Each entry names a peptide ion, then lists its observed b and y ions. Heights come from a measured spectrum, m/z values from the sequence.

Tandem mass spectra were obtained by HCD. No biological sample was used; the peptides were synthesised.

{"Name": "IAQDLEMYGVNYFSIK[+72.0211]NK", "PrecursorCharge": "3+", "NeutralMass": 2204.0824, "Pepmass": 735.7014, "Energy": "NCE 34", "mz_values": [147.113, 185.128, 261.156, 313.187, 428.214, 461.272, 541.298, 574.356, 661.388, 670.341, 801.381, 808.456, 964.444, 971.520, 1021.466, 1085.563, 1241.652], "intensity_values": [0.189, 0.180, 0.430, 0.081, 0.111, 0.840, 0.077, 0.288, 0.995, 0.224, 0.266, 1.000, 0.071, 0.341, 0.189, 0.434, 0.130], "ann": ["y1", "b2", "y2", "b3", "b4", "y3", "b5", "y4", "y5", "b6", "b7", "y6", "b8", "y7", "b9", "y8", "y10"]}

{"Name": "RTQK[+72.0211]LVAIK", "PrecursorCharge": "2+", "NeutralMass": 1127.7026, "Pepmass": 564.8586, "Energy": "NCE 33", "mz_values": [147.113, 260.197, 293.669, 331.234, 350.211, 399.745, 430.302, 435.264, 543.386, 586.331, 699.415, 798.483, 869.520, 982.604], "intensity_values": [0.553, 0.193, 0.329, 0.163, 0.293, 0.178, 0.041, 0.070, 0.027, 0.431, 0.525, 0.388, 1.000, 0.410], "ann": ["y1", "y2", "b4^2", "y3", "b5^2", "b6^2", "y4", "b7^2", "y5", "b4", "b5", "b6", "b7", "b8"]}

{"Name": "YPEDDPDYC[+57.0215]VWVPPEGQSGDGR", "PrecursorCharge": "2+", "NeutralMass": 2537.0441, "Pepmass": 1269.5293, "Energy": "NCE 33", "mz_values": [232.140, 620.220, 676.301, 832.300, 902.396, 999.449, 1098.517, 1284.597, 1383.665, 1543.696], "intensity_values": [0.172, 0.057, 0.072, 0.056, 0.041, 1.000, 0.091, 0.094, 0.037, 0.035], "ann": ["y2", "b5", "y7", "b7", "y9", "y10", "y11", "y12", "y13", "y14"]}

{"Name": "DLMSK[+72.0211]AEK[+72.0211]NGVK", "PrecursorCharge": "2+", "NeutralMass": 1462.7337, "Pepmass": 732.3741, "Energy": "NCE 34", "mz_values": [147.113, 229.118, 246.181, 303.203, 360.159, 417.246, 447.191, 509.282, 524.255, 552.798, 617.362, 618.319, 647.307, 718.344, 746.404, 817.441, 847.387, 1017.557, 1104.589, 1235.630], "intensity_values": [0.133, 0.720, 0.026, 0.138, 0.137, 0.245, 0.041, 0.086, 0.007, 0.041, 0.279, 0.013, 0.012, 0.019, 0.432, 1.000, 0.009, 0.348, 0.842, 0.251], "ann": ["y1", "b2", "y2", "y3", "b3", "y4", "b4", "y8^2", "b8^2", "y9^2", "y5", "y10^2", "b5", "b6", "y6", "y7", "b7", "y8", "y9", "y10"]}

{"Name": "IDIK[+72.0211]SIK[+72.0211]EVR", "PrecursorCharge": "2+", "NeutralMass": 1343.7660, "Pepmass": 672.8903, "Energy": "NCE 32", "mz_values": [175.119, 229.118, 274.187, 358.719, 402.235, 403.230, 502.293, 536.300, 558.835, 603.346, 629.350, 716.430, 742.435, 803.462, 1003.578, 1116.662, 1231.689], "intensity_values": [0.372, 0.386, 0.132, 0.008, 0.022, 0.136, 0.141, 0.003, 0.166, 0.309, 0.062, 0.178, 0.002, 1.000, 0.481, 0.091, 0.135], "ann": ["y1", "b2", "y2", "y5^2", "y6^2", "y3", "y7^2", "b8^2", "y8^2", "y4", "b5", "y5", "b6", "y6", "y7", "y8", "y9"]}

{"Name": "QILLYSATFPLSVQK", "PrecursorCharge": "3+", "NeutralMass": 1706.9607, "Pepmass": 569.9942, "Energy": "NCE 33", "mz_values": [147.113, 242.150, 275.171, 336.208, 355.234, 374.240, 409.742, 461.272, 468.318, 574.356, 631.381, 671.409, 718.413, 818.477, 919.525, 1077.594], "intensity_values": [0.179, 0.105, 0.121, 0.333, 0.156, 0.071, 0.043, 0.235, 0.101, 0.148, 0.044, 1.000, 0.031, 0.167, 0.054, 0.020], "ann": ["y1", "b2", "y2", "y6^2", "b3", "y3", "y7^2", "y4", "b4", "y5", "b5", "y6", "b6", "y7", "y8", "y10"]}

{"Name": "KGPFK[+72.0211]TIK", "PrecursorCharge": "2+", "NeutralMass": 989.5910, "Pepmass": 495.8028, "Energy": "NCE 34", "mz_values": [147.113, 186.124, 283.176], "intensity_values": [0.108, 0.154, 1.000], "ann": ["y1", "b2", "b3"]}

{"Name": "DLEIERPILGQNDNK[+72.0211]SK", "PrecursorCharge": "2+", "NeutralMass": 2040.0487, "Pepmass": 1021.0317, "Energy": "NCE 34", "mz_values": [147.113, 229.118, 234.145, 358.161, 434.261, 548.304, 663.331, 756.389, 842.455, 1079.609, 1285.675, 1493.759, 1607.802], "intensity_values": [0.467, 0.673, 1.000, 0.467, 0.515, 0.380, 0.340, 0.515, 0.210, 0.385, 0.222, 0.315, 0.331], "ann": ["y1", "b2", "y2", "b3", "y3", "y4", "y5", "b6", "y14^2", "b9", "y11", "b13", "b14"]}

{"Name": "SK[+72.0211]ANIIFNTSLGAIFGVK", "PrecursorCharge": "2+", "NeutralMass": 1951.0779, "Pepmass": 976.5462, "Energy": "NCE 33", "mz_values": [147.113, 246.181, 288.155, 303.203, 359.193, 450.271, 473.235, 563.355, 586.320, 634.392, 691.414, 699.404, 804.498, 891.530, 992.578, 1106.620, 1253.689, 1366.773, 1479.857, 1593.900, 1664.937], "intensity_values": [0.116, 0.033, 1.000, 0.212, 0.614, 0.486, 0.421, 0.240, 0.576, 0.117, 0.376, 0.085, 0.157, 0.209, 0.222, 0.389, 0.811, 0.611, 0.104, 0.076, 0.106], "ann": ["y1", "y2", "b2", "y3", "b3", "y4", "b4", "y5", "b5", "y6", "y7", "b6", "y8", "y9", "y10", "y11", "y12", "y13", "y14", "y15", "y16"]}

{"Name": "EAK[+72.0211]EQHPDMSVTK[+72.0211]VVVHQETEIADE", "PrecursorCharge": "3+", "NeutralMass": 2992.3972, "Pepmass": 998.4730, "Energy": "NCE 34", "mz_values": [148.060, 201.087, 263.087, 334.124, 401.203, 447.209, 795.363, 1030.510, 1094.539, 1159.060, 1274.105, 1324.584, 1724.816, 1823.884, 1922.953], "intensity_values": [0.954, 0.107, 1.000, 0.276, 0.239, 0.152, 0.653, 0.167, 0.272, 0.140, 0.788, 0.163, 0.157, 0.199, 0.202], "ann": ["y1", "b2", "y2", "y3", "b3", "y4", "b6", "b17^2", "b18^2", "b19^2", "b21^2", "b11", "b14", "b15", "b16"]}